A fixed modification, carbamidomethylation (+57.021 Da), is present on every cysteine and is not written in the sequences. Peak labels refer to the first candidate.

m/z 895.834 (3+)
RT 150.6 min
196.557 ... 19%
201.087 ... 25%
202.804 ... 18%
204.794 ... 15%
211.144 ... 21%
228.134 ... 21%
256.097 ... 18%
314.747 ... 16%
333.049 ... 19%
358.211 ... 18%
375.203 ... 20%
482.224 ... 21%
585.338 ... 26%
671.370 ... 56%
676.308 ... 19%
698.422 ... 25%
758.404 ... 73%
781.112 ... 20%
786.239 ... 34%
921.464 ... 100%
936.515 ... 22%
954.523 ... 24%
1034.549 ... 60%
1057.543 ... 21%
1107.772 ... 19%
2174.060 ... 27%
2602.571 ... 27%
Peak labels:
  201.09 b2
  211.14 int. IP
  228.13 int. NL
  358.21 int. PLF
  375.20 int. FVQ
  482.22 b5-NH3
  585.34 int. PLFVQ
  671.37 y6
  698.42 int. PLFVQL
  758.40 y7
  921.46 y8
  936.52 b9-H2O
  954.52 b9
  1034.55 y9
Rank 1: AEIANLQTIPLFVQLLYSPVDNVK
Match confidence: 90%
PTMs: none | Calculated mass: 2684.4789 Da | Intensity explained: 65% | Cleavages seen: 6 of 23 | Protein match: Junction plakoglobin a (JUP, A0A671TTF4) | Location: 564-587 | Stretches of unproven order: A1-E2, I3-I9, P10-L15, P19-K24

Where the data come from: The sample originates from Sparus aurata. The peptides come from proteins digested with trypsin. The experiment used Q Exactive as its mass spectrometer.